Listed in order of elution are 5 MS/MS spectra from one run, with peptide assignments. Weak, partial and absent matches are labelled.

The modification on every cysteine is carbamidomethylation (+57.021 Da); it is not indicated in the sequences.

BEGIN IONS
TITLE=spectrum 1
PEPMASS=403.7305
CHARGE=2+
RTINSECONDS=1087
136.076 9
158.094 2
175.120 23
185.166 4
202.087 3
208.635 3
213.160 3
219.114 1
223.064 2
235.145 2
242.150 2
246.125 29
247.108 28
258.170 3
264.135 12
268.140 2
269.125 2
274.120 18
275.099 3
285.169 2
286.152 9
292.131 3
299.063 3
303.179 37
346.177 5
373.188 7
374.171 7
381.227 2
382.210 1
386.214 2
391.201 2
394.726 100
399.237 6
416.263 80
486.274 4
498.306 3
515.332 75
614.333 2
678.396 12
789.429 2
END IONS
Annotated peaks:
175.120 y1+
303.179 y2+
416.263 y3+
515.332 y4+
258.170 y4++
678.396 y5+
292.131 b2+
391.201 b3+
158.094 y1-NH3+
285.169 y2-H2O+
286.152 y2-NH3+
399.237 y3-NH3+
498.306 y4-NH3+
274.120 b2-H2O+
373.188 b3-H2O+
374.171 b3-NH3+
486.274 b4-H2O+
614.333 b5-H2O+
264.135 a2+
394.726 parent-H2O++
185.166 VL-CO internal
213.160 VL internal
242.150 LQ internal
136.076 immonium Y
Matches:
* QYVLQR - 99%
Bond coverage: 5 of 5 | Species: Homo sapiens

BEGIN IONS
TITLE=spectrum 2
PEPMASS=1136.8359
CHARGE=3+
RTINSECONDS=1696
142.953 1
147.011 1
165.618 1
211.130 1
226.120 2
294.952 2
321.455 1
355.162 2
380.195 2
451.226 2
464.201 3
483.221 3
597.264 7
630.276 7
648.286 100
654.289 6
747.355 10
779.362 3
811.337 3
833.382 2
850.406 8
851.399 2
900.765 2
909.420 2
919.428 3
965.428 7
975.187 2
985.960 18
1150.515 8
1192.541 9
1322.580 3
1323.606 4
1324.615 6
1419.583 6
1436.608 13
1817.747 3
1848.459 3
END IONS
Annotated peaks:
464.201 y4+
648.286 y6+
747.355 y7+
919.428 y9+
1192.541 y12+
985.960 y20++
1817.747 b18+
630.276 y6-H2O+
851.399 y17-H2O++
226.120 PQ internal
380.195 PGPQ internal
Matches:
* (+42.01)-NAEQNGPVDGQGDNPGPQAAEQGTDTAVPSDSDK - 60%

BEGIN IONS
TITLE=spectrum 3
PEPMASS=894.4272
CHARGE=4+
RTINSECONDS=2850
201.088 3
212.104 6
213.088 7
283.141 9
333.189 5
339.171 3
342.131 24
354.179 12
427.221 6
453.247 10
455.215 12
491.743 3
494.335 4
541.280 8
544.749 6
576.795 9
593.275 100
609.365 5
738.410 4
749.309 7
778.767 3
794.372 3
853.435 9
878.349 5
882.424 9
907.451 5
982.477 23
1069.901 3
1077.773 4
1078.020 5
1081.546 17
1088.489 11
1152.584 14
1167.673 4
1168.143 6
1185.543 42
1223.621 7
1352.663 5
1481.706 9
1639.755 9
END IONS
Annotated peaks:
333.189 y3+
749.309 y7+
878.349 y8+
1088.489 y10+
544.749 y10++
1185.543 y11+
593.275 y11++
1639.755 y15+
201.088 AE internal
212.104 PN internal
213.088 PD internal
283.141 PNA internal
342.131 PDE internal
354.179 PNAA internal
453.247 PNAAV internal
455.215 PDEI internal
Matches:
* (+42.01)-LGLGIDEDEVAAEEPNAAVPDEIPPLEGDEDASR - 60%

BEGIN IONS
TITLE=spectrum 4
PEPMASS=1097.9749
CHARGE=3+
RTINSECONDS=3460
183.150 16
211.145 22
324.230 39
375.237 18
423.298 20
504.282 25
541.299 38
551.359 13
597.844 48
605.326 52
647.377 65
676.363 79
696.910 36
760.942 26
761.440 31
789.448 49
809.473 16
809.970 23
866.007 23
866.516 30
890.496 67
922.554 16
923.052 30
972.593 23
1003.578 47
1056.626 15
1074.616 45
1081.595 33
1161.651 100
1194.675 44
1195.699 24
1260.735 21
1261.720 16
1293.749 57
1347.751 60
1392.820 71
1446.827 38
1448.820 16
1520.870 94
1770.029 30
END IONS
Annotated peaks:
375.237 y3+
504.282 y4+
605.326 y5+
676.363 y6+
789.448 y7+
890.496 y8+
1003.578 y9+
1074.616 y10+
1161.651 y11+
1347.751 y13+
1446.827 y14+
1770.029 y17+
183.150 PL-CO internal
211.145 PL internal
324.230 PLL internal
423.298 PLLV internal
Matches:
* (+42.01)-KGGISNILEELVVQPLLVSVSALTLATETVR - 90%
Bond coverage: 12 of 30 | Species: Homo sapiens

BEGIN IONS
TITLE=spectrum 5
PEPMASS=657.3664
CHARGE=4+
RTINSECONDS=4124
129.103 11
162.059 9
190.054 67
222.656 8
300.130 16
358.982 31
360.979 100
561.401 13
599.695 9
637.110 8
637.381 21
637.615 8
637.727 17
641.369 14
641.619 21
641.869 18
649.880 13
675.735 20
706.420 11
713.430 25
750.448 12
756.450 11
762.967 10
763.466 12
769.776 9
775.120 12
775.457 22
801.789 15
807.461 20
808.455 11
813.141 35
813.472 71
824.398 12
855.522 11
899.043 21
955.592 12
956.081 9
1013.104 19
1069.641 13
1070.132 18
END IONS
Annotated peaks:
222.656 y3++
649.880 y11++
706.420 y12++
762.967 y13++
855.522 y15++
899.043 y16++
599.695 y16+++
955.592 y17++
637.381 y17+++
1013.104 y18++
675.735 y18+++
1069.641 y19++
713.430 y19+++
775.120 y21+++
813.141 y22+++
190.054 b1+
641.369 y11-NH3++
162.059 a1+
300.130 NGQ internal
641.869 y11-NH3++ 13C
763.466 y13++ 13C
775.457 y21+++ 13C
813.472 y22+++ 13C
Matches:
* (+42.01)-M(+15.99)NGQLDLSGKLIIKAQLGEDIRR - 99%
Bond coverage: 11 of 22 | Species: Homo sapiens

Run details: Origin (species): Homo sapiens. The protein sample was treated with trypsin for digestion. Precursor fragmentation: HCD.